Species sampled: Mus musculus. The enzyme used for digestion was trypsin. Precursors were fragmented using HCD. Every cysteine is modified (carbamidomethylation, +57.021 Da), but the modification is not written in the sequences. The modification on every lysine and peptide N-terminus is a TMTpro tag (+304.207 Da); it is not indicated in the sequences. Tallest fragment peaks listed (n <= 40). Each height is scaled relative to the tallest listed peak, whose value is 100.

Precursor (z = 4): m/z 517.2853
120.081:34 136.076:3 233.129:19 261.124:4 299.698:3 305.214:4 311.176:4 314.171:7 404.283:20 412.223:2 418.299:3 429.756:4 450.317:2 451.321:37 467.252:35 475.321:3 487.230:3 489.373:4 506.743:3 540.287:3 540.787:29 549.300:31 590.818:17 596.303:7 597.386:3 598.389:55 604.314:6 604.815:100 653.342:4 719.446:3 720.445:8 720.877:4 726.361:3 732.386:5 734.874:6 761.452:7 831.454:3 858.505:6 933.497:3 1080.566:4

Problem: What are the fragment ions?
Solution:
- 451.321: y_1
- 598.389: y_2
- 299.698: y_2^2
- 761.452: y_3
- 858.505: y_4
- 429.756: y_4^2
- 933.497: b_5
- 467.252: b_5^2
- 1080.566: b_6
- 540.787: b_6^2
- 604.815: b_7^2
- 653.342: b_8^2
- 734.874: b_9^2
- 596.303: b_7-NH3^2
- 726.361: b_9-NH3^2
- 233.129: internal-PY-CO
- 261.124: internal-PY
- 120.081: imm. F
- 136.076: imm. Y
- 305.214: cleaved tag

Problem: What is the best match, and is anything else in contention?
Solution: REVEDFQPYFK (0.99)

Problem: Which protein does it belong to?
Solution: Peroxiredoxin-like 2A (Prxl2a, Q9CYH2), residues 108 to 118.

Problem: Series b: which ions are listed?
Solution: b5, b6, b7, b8 and b9.

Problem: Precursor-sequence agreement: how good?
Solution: Against the calculated m/z of 517.2855, the error is -0.4 ppm.